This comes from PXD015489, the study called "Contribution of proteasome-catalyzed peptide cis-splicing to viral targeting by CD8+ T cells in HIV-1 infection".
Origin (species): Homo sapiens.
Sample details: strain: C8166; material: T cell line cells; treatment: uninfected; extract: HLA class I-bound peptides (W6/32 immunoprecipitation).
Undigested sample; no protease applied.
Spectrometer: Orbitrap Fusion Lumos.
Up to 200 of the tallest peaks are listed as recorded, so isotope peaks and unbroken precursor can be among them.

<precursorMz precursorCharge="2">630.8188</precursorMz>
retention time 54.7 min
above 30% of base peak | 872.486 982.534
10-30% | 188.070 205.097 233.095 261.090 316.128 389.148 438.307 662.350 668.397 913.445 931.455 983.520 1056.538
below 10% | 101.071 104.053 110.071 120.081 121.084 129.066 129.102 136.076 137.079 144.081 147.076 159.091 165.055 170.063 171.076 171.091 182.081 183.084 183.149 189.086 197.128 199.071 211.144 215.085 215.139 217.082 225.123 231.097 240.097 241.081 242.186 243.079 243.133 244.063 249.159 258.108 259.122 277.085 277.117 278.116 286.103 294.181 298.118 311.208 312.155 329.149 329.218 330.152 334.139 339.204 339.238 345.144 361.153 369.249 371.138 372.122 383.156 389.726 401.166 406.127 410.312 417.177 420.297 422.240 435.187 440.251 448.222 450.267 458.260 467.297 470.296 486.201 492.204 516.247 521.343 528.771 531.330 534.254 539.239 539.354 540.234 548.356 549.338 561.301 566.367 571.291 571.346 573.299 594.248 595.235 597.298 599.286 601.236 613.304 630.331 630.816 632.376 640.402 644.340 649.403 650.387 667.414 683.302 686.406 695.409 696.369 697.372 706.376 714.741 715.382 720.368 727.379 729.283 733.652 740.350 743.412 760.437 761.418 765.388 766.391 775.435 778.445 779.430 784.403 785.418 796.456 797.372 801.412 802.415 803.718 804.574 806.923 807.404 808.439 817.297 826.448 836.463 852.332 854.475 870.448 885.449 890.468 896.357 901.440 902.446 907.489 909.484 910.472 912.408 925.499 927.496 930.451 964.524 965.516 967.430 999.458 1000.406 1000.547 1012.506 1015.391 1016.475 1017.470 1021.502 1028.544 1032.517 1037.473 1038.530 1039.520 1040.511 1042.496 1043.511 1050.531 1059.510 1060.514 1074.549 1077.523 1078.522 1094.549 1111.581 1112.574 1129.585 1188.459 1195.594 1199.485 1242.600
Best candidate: MEQPIKVTEW
Probability: 99%
Runners-up: none close
Mods: none
Molecular formula: C57H89N13O17S
Calculated mass: 1259.6220 Da
Precursor error: +0.8 ppm
Matched intensity: 62%
Backbone bonds with an ion: 9 of 9
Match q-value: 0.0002
From protein: Junction plakoglobin (JUP, P14923)
Position in protein: 7-16
Taxon: Homo sapiens
Precursor neutral mass: 1259.623 Da
Fragment matches: {"872.486": "y7+", "982.534": "y8-H2O+", "983.520": "y8-NH3+", "668.397": "internal PIKVTE", "261.090": "b2+", "1056.538": "b9+", "389.148": "b3+", "205.097": "y1+", "233.095": "a2+", "662.350": "y5+", "316.128": "y2-H2O+", "438.307": "internal PIKV", "927.496": "b8+", "339.238": "internal PIK", "826.448": "b7+", "854.475": "y7-H2O+", "1000.547": "y8+", "539.354": "internal PIKVT", "159.091": "imm(W)", "258.108": "internal EQ", "775.435": "y6+", "1129.585": "y9+", "1038.530": "b9-H2O+", "240.097": "internal EQ-H2O", "231.097": "internal TE", "458.260": "internal KVTE", "808.439": "b7-H2O+", "909.484": "b8-H2O+", "1039.520": "b9-NH3+", "599.286": "b5+", "183.149": "internal PI-CO", "1111.581": "y9-H2O+", "361.153": "a3+", "211.144": "internal PI", "334.139": "y2+", "435.187": "y3+", "101.071": "imm(Q)", "534.254": "y4+", "644.340": "y5-H2O+", "104.053": "imm(M)", "1028.544": "a9+", "242.186": "internal IK", "371.138": "b3-H2O+", "486.201": "b4+", "910.472": "b8-NH3+", "339.204": "internal QPI", "571.291": "a5+", "372.122": "b3-NH3+", "727.379": "b6+", "243.079": "b2-H2O+", "467.297": "internal QPIK", "528.771": "b9++", "417.177": "y3-H2O+", "329.218": "internal KVT", "630.816": "precursor++", "311.208": "internal KVT-H2O", "516.247": "y4-H2O+"}